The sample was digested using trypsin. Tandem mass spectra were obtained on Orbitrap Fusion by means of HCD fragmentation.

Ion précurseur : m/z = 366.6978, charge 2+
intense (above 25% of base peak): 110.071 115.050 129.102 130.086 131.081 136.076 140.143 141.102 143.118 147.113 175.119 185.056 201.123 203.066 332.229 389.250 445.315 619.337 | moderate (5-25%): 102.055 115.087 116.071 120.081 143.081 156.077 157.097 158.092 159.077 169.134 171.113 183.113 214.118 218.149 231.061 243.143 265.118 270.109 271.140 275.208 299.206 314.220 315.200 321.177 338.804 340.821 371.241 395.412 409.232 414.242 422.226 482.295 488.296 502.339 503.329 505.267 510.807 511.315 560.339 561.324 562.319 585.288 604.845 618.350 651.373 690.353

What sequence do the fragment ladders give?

The 2+ precursor ion, m/z 366.6978, has neutral mass 731.381 Da.

Reading the y ions from the C-terminus, with water plus a proton (19.018) as the start:
y1 147.113: +128.095 = K
y3 332.229: +185.116 = tentatively G + K, order unknown
y4 389.250: +57.021 = G
y5 502.339: +113.089 = L/I
Intact peptide (MH+) less the final y ion: 230.05 = a gap consistent with D + D

So far the sequence reads <230.05>LG<185.116>K, with masses in place of the unread parts. Any L could be I.

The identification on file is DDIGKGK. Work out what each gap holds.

230.05 = DD (calculated 230.054)
185.116 = KG (calculated 185.116)
Whole peptide: calculated 731.381 Da, measured 731.381.

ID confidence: 0.85
Interpreted peaks: 129.10 y1-H2O | 332.23 y3 | 389.25 y4 | 147.11 y1 | 203.07 a2 | 130.09 y1-NH3 | 231.06 b2 | 502.34 y5 | 314.22 y3-H2O | 371.24 y4-H2O | 315.20 y3-NH3